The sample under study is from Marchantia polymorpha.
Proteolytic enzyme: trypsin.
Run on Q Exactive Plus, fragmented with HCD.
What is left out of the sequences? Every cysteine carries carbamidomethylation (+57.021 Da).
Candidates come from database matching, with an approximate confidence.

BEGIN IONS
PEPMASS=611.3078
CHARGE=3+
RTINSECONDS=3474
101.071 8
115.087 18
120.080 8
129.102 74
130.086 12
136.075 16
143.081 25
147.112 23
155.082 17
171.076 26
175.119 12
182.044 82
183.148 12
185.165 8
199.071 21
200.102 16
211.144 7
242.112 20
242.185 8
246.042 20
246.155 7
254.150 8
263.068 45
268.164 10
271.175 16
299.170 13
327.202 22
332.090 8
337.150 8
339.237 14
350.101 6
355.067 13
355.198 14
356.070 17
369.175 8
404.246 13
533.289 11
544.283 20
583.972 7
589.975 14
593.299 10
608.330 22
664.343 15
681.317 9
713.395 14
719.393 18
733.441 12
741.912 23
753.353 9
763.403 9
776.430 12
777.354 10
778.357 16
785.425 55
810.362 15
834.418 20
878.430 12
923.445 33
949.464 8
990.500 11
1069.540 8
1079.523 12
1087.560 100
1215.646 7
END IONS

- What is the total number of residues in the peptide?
  Peptide length = 18 residues.

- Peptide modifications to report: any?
  Yes. The peptide carries the following: oxidation on M2.

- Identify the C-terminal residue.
  Lysine [K].

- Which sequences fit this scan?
  * DM[Oxidation]SGPLKPGVDSVEGTVK 99%

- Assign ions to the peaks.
  - 129.102: y1-18
- 130.086: y1-17
- 147.112: y1
- 199.071: b2-64
- 242.112: SGP internal
- 254.150: PGV internal
- 263.068: b2
- 268.164: GPL internal
- 332.090: b3-18
- 339.237: PLK internal
- 350.101: b3
- 355.198: SGPL internal
- 369.175: PGVD internal
- 404.246: y4
- 533.289: y5
- 544.283: y11^2+
- 589.975: precursor-64^3+
- 608.330: y12^2+
- 713.395: y14^2+
- 719.393: y7
- 741.912: y15^2+
- 776.430: y16-18^2+
- 785.425: y16^2+
- 834.418: y8
- 990.500: y10
- 1069.540: y11-18
- 1087.560: y11
- 1215.646: y12
Further peaks fit a co-eluting peptide: AAGVLENFSEGK, charge 2, m/z 611.31; its peaks: b2 143.081, b3 200.102, b4 299.170, y6 681.317, y7 810.362, y8 923.445